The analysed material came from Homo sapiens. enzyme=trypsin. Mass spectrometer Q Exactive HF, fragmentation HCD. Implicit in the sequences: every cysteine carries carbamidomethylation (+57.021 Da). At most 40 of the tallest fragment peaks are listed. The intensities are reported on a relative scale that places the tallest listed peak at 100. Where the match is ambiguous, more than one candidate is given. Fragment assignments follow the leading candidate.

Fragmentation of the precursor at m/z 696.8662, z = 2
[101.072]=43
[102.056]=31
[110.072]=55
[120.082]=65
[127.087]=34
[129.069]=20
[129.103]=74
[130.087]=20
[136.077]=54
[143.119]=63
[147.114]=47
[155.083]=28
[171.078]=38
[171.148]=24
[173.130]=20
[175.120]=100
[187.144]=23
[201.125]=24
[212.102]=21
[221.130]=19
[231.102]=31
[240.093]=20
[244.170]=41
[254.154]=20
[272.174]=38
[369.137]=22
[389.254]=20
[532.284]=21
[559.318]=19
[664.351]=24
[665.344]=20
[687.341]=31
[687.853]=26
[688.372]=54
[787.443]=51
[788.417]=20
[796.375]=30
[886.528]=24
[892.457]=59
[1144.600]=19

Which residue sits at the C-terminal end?
R = arginine.

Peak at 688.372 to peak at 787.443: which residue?
It works out to 99.071, which fits valine (V) (residue mass 99.068).

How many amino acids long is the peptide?
It contains 11 residues.

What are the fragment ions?
| m/z | ion |
|---|---|
| 101.072 | immonium Q |
| 102.056 | immonium E |
| 120.082 | immonium F |
| 175.120 | y1 |
| 221.130 | a2 |
| 532.284 | y4 |
| 687.341 | b6-H2O |
| 687.853 | p-H2O++ |
| 688.372 | y5 |
| 787.443 | y6 |
| 1144.600 | y9 |

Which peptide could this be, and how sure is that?
FTEEVVK(fo)QTQR
Posterior probability: 90%
Runners-up: n/a

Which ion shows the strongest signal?
Ion: y1. m/z: 175.120. Corresponds to the last residue (R), charge 1+.